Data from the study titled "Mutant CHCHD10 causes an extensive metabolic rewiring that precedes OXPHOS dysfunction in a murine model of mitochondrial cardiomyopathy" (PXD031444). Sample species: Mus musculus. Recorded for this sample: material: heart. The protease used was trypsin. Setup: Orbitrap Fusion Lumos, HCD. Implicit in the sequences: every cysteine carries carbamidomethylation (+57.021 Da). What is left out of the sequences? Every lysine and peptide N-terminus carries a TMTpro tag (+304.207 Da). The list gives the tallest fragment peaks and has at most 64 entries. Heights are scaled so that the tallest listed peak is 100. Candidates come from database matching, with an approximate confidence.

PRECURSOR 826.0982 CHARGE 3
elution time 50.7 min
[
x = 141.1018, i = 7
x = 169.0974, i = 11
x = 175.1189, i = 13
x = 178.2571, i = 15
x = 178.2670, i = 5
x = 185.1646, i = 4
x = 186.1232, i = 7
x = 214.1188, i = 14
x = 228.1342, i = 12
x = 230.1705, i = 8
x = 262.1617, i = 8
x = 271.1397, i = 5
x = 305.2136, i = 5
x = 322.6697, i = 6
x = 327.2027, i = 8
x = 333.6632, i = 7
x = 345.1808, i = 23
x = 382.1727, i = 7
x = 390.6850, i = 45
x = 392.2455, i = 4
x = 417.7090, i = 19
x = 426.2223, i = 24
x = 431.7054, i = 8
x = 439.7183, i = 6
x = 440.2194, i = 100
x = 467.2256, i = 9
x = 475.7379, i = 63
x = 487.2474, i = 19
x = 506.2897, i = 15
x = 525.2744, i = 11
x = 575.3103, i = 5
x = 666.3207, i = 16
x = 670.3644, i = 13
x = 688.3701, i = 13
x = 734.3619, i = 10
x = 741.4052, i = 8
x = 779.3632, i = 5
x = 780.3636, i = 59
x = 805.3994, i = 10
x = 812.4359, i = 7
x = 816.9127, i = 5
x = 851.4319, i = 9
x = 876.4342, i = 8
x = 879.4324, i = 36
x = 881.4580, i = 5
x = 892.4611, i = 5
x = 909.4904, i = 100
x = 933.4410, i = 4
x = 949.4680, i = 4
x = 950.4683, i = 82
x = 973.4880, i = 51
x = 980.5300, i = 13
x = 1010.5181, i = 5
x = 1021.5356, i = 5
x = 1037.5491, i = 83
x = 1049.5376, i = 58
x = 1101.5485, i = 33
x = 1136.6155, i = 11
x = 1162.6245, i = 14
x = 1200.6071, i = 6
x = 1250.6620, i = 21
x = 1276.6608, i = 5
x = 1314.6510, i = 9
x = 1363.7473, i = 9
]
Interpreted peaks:
y1 +R: 175.1189
y7: 734.3619
y8 +A: 805.3994
y9 +A: 876.4342
y10 +P: 973.4880
y10(2+): 487.2474
y12 +GA: 1101.5485
y13 +V: 1200.6071
y14 +N: 1314.6510
b1 +S: 392.2455
b2 +N: 506.2897
b3 +C: 666.3207
b4 +N: 780.3636
b5 +V: 879.4324
b6 +A: 950.4683
b7 +V: 1049.5376
b8 +I: 1162.6245
b9 +N: 1276.6608
y7-64: 670.3644
y8-64: 741.4052
y9-64: 812.4359
y10-64: 909.4904
y11-64: 980.5300
y12-64: 1037.5491
y13-64: 1136.6155
y14-64: 1250.6620
y15-64: 1363.7473
b6-17: 933.4410
a5: 851.4319
a7: 1021.5356
internal-VGA: 228.1342
internal-NVG: 271.1397
internal-VIN: 327.2027
cleaved tag: 305.2136
Candidate peptides:
1) SNCNVAVINVGAPAAGM[+15.9949]NAAVR (prob. 99%)
Bonds covered: 15 of 21; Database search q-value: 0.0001; Taxon: Mus musculus; Precursor neutral mass: 2475.273 Da